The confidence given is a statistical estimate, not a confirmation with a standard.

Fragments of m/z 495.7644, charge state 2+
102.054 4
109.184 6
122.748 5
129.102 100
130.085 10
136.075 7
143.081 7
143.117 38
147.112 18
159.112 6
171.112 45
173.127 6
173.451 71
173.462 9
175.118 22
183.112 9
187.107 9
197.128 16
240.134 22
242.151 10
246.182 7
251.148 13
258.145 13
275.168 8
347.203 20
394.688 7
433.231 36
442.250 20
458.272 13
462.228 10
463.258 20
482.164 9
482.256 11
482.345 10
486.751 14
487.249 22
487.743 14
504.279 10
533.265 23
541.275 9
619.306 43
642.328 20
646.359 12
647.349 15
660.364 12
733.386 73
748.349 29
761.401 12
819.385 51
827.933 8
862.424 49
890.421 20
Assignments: 102.054: immonium E, 175.118: y1, 240.134: b2-18, 258.145: b2, 347.203: y3, 462.228: y4, 486.751: p-18^2, 487.249: p-17^2, 533.265: y5, 646.359: y6, 733.386: y7, 862.424: y8
Peptide call: KESIADTAR, probability 0.99
Mass error: +0.1 ppm
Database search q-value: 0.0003

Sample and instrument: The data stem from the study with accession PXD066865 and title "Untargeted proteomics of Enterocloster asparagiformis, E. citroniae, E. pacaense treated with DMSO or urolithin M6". Sample details: material: cell lysate; treatment: vehicle (DMSO); time: 4 h. The digestion used trypsin. Instrument for these spectra: Orbitrap Fusion.